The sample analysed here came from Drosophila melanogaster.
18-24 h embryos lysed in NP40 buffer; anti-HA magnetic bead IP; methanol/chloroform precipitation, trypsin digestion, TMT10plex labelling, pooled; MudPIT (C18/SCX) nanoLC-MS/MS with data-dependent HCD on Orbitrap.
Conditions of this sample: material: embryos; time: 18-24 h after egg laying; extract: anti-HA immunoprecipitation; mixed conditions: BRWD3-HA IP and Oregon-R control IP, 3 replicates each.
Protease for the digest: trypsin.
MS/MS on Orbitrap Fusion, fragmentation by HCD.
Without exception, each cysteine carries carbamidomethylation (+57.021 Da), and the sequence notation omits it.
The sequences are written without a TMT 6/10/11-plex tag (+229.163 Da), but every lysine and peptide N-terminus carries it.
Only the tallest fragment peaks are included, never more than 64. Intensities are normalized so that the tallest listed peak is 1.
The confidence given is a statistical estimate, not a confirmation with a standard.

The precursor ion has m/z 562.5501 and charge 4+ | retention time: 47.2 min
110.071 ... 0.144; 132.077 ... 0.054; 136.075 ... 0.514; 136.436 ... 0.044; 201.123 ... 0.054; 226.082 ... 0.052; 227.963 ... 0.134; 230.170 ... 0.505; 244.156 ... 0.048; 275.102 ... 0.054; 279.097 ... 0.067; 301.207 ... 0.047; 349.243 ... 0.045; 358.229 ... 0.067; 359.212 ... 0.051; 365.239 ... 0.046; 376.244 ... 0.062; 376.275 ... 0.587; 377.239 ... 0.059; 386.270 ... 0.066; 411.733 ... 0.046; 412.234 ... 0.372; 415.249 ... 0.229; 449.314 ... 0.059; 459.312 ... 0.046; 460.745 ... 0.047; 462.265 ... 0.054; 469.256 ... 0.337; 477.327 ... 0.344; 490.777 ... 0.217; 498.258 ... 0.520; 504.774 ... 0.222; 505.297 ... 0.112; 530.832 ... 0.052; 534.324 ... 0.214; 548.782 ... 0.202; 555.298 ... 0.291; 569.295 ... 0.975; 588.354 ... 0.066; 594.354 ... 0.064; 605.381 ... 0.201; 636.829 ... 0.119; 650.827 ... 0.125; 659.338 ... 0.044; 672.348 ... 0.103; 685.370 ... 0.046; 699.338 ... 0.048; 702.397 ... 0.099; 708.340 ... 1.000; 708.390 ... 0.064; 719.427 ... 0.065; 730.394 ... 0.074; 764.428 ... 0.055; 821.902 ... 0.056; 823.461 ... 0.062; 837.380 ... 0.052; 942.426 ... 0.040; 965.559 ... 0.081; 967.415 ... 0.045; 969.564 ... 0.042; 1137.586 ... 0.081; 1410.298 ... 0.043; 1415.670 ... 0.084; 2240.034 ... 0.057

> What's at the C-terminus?
Lysine, K.

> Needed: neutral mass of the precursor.
(m/z − 1.00728) × 4 = 2246.171 Da.

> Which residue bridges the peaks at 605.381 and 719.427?
They sit 114.046 apart, and that matches asparagine (N) (residue mass 114.043).

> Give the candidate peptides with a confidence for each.
RPQPDNAEYDINQTK
Assignment confidence: 0.99

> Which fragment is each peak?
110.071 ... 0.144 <?>; 132.077 ... 0.054 <?>; 136.075 ... 0.514 <immonium Y>; 136.436 ... 0.044 <?>; 201.123 ... 0.054 <?>; 226.082 ... 0.052 <?>; 227.963 ... 0.134 <?>; 230.170 ... 0.505 <tag ion>; 244.156 ... 0.048 <?>; 275.102 ... 0.054 <?>; 279.097 ... 0.067 <YD internal>; 301.207 ... 0.047 <?>; 349.243 ... 0.045 <?>; 358.229 ... 0.067 <?>; 359.212 ... 0.051 <?>; 365.239 ... 0.046 <?>; 376.244 ... 0.062 <?>; 376.275 ... 0.587 <y1>; 377.239 ... 0.059 <?>; 386.270 ... 0.066 <b1>; 411.733 ... 0.046 <?>; 412.234 ... 0.372 <b5^2>; 415.249 ... 0.229 <?>; 449.314 ... 0.059 <?>; 459.312 ... 0.046 <y2-18>; 460.745 ... 0.047 <b6-17^2>; 462.265 ... 0.054 <?>; 469.256 ... 0.337 <b6^2>; 477.327 ... 0.344 <y2>; 490.777 ... 0.217 <?>; 498.258 ... 0.520 <?>; 504.774 ... 0.222 <b7^2>; 505.297 ... 0.112 <?>; 530.832 ... 0.052 <?>; 534.324 ... 0.214 <?>; 548.782 ... 0.202 <?>; 555.298 ... 0.291 <?>; 569.295 ... 0.975 <b8^2>; 588.354 ... 0.066 <y3-17>; 594.354 ... 0.064 <b3-17>; 605.381 ... 0.201 <y3>; 636.829 ... 0.119 <?>; 650.827 ... 0.125 <b9^2>; 659.338 ... 0.044 <?>; 672.348 ... 0.103 <?>; 685.370 ... 0.046 <?>; 699.338 ... 0.048 <b10-18^2>; 702.397 ... 0.099 <y4-17>; 708.340 ... 1.000 <b10^2>; 708.390 ... 0.064 <?>; 719.427 ... 0.065 <y4>; 730.394 ... 0.074 <?>; 764.428 ... 0.055 <?>; 821.902 ... 0.056 <b12^2>; 823.461 ... 0.062 <b5>; 837.380 ... 0.052 <?>; 942.426 ... 0.040 <?>; 965.559 ... 0.081 <?>; 967.415 ... 0.045 <?>; 969.564 ... 0.042 <?>; 1137.586 ... 0.081 <b8>; 1410.298 ... 0.043 <?>; 1415.670 ... 0.084 <b10>; 2240.034 ... 0.057 <?>

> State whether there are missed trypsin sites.
Count: 0.

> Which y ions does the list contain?
y1, y2, y3 and y4.

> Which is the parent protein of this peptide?
HL04814p (slf, Q8SZK9), residues 168 to 182.